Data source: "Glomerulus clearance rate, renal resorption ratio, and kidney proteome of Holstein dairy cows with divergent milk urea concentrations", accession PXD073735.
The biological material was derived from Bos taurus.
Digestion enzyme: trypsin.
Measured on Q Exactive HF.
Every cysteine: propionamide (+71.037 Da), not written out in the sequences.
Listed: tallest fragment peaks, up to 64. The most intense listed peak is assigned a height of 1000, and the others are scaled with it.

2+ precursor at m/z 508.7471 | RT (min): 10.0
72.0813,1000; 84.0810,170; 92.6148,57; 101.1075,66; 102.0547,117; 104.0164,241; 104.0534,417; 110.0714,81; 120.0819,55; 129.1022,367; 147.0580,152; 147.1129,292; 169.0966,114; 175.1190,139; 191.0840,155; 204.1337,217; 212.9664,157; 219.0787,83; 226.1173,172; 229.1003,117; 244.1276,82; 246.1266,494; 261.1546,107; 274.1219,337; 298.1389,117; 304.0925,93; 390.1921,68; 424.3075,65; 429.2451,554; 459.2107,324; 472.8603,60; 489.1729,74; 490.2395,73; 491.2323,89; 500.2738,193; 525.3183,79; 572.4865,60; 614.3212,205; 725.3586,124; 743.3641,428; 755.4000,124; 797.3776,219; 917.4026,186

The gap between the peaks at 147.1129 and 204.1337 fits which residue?
Peak-to-peak difference 57.0208; matches glycine (G), residue mass 57.0215.

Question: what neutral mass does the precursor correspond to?
1015.480 Da, found by subtracting 1.00728 from the m/z and multiplying the difference by 2.

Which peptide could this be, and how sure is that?
VCENAPQGK
Confidence: firm

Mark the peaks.
72.0813 = imm(V); 84.0810 = imm(K-NH3); 101.1075 = imm(K); 102.0547 = imm(E); 129.1022 = y(1)-H2O; 147.1129 = y(1); 169.0966 = internal AP; 204.1337 = y(2); 226.1173 = internal PQ; 246.1266 = a(2); 274.1219 = b(2); 304.0925 = internal CE; 429.2451 = y(4); 459.2107 = y(8)++; 489.1729 = internal CENA; 500.2738 = y(5); 614.3212 = y(6); 725.3586 = y(7)-H2O; 743.3641 = y(7); 917.4026 = y(8)

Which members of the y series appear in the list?
y1, y2, y4, y5, y6, y7 and y8.